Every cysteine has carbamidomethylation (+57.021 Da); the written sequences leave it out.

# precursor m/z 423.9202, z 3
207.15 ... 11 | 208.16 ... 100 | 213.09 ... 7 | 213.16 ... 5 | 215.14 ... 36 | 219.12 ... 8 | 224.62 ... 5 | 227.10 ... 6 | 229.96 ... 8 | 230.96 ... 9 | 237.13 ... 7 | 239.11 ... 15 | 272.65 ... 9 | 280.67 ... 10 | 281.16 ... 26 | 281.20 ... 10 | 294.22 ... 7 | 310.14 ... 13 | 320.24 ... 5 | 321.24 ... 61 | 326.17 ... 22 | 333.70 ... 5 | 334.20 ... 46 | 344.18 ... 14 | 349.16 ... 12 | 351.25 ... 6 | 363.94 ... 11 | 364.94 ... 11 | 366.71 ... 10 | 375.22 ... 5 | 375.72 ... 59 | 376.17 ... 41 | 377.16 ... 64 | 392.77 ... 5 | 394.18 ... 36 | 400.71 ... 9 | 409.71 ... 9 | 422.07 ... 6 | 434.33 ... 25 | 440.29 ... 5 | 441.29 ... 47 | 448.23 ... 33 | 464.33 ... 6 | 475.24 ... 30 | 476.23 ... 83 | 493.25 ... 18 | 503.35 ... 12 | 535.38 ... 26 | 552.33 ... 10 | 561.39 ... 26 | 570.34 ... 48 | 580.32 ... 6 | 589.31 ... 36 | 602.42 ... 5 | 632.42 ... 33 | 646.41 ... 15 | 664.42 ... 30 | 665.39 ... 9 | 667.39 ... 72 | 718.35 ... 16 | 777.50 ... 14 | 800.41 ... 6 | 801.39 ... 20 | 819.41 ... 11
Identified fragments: y2+ at 208.16; y3+ at 321.24; y4+ at 434.33; y5+ at 535.38; y6+ at 664.42; y7+ at 777.50; b3+ at 394.18; b4+ at 493.25; y6-H2O+ at 646.41; b2-H2O+ at 239.11; b3-H2O+ at 376.17; b3-NH3+ at 377.16; b4-H2O+ at 475.24; b4-NH3+ at 476.23; b5-NH3+ at 589.31; b6-NH3+ at 718.35; b7-H2O++ at 409.71; internal-VI at 213.16; internal-TL at 215.14; internal-HV at 237.13; internal-IET-H2O at 326.17; internal-IET at 344.18
Peptide candidates: {"QQHVIETLIGK(+4)": "confident, 99%"}
Mods: a SILAC label on K11; Elemental formula: C56H92[2H]4N16O17; Calculated monoisotopic mass: 1268.7390 Da; Mass error: -0.2 ppm; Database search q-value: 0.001; Organism: Homo sapiens; Measured neutral mass: 1268.739 Da

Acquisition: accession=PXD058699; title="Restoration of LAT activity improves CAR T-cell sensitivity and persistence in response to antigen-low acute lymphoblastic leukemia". The sample material stems from Homo sapiens. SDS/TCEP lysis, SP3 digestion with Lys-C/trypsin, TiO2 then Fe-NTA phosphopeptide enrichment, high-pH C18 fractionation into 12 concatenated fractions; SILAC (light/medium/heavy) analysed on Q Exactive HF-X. Digestion was done with trypsin. How were the spectra acquired? On Q Exactive HF-X, using HCD.